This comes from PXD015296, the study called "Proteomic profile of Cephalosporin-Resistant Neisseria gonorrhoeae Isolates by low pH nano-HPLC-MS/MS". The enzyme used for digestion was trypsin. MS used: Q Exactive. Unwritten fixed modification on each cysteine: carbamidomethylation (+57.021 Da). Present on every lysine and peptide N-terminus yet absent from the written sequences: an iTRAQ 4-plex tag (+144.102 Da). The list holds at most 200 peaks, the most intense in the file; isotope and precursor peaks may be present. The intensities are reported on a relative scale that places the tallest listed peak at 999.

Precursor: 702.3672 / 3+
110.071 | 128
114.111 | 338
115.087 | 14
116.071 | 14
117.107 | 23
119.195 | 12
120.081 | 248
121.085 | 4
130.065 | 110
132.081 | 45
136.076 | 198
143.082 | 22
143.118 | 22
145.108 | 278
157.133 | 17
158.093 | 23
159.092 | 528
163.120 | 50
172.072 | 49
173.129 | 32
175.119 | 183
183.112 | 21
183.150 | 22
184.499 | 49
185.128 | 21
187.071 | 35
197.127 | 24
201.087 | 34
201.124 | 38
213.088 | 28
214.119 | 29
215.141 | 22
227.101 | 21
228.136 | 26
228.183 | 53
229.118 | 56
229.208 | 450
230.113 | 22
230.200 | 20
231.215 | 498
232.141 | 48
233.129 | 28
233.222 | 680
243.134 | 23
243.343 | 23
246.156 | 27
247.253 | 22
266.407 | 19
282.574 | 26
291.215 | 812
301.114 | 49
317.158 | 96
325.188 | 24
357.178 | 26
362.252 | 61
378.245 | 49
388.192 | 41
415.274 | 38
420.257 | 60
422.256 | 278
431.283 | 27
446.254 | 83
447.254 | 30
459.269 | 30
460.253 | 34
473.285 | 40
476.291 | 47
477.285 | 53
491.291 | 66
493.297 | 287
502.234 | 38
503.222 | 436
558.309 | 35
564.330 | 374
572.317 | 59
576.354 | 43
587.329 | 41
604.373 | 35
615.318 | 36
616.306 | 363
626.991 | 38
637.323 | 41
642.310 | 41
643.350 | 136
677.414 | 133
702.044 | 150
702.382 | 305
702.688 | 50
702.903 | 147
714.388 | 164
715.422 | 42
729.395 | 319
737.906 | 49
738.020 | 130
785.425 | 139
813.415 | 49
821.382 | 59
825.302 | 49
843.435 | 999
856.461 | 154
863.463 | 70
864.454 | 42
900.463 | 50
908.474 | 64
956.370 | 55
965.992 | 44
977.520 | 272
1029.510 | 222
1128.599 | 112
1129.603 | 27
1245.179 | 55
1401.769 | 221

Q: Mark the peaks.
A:
| m/z | ion |
|---|---|
| 291.215 | y1 +K |
| 422.256 | y2 +M |
| 493.297 | y3 +A |
| 564.330 | y4 +A |
| 677.414 | y5 +I |
| 977.520 | y8 +NGE |
| 317.158 | b2 +GN[Deamidated] |
| 388.192 | b3 +A |
| 503.222 | b4 +D |
| 616.306 | b5 +L |
| 729.395 | b6 +L |
| 843.435 | b7 +N |
| 1029.510 | b8 +W |
| 115.087 | int(AA-CO) |
| 143.082 | int(AA) |
| 157.133 | int(IA-CO) |
| 172.072 | int(NG) |
| 185.128 | int(IA) |
| 187.071 | int(N[Deamidated]A) |
| 201.124 | int(DL-CO) |
| 214.119 | int(VN) |
| 215.141 | int(EI-CO) |
| 228.136 | int(LN) |
| 229.118 | int(DL) |
| 243.134 | int(EI) |
| 301.114 | int(NGE) |
| 159.092 | Imm-W |
| 145.108 | whole tag |
| 114.111 | tag reporter |
| 117.107 | tag reporter |

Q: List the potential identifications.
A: GN[Deamidated]ADLLNWVNGEIAAMK, near certain, 98%

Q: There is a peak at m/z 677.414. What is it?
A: Assignment for m/z 677.414: y5, i.e. the last 5 residues (IAAMK), charge 1+.

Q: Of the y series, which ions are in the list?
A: y1, y2, y3, y4, y5 and y8.